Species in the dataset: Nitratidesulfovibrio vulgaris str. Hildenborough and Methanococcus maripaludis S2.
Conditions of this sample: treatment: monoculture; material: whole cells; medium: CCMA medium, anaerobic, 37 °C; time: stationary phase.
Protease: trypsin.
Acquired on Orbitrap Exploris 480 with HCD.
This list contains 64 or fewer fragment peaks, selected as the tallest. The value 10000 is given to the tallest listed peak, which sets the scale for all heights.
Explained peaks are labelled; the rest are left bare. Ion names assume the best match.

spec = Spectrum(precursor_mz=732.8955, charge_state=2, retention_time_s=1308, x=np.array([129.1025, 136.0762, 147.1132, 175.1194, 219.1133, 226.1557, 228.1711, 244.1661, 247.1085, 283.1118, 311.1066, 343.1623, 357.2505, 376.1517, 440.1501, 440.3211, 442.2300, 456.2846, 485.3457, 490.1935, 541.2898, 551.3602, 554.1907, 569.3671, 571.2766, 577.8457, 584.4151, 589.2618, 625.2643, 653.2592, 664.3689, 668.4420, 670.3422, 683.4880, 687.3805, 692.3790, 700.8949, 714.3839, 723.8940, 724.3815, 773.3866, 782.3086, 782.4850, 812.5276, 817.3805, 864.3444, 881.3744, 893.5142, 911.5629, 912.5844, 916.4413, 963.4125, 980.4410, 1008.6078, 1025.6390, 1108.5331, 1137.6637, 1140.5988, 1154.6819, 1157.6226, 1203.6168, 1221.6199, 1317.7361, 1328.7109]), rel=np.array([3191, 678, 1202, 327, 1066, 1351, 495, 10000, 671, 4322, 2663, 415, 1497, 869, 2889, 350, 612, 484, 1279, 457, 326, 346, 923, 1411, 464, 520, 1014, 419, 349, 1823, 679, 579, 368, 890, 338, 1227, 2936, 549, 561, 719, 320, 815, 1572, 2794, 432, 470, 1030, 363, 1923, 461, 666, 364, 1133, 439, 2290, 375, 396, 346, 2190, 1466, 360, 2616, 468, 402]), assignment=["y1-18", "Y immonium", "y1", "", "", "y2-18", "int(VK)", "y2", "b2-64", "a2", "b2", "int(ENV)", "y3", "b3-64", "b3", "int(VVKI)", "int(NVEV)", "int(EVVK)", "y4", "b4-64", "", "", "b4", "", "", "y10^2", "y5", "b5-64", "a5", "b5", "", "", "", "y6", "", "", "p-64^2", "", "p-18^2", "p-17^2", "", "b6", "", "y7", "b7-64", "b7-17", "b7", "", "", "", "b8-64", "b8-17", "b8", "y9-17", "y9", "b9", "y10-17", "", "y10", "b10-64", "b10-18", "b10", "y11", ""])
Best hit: M[Oxidation]YENVEVVKIPK
Match probability: 0.99
Modifications: oxidation on M1 | Chemical formula: C66H109N15O20S | Monoisotopic mass: 1463.7694 Da | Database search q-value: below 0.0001 | Protein match: K Homology domain-containing protein (MMP0605, Q6LZL9) | Protein positions: 1-12 | Species: Methanococcus maripaludis | Observed mass: 1463.776 Da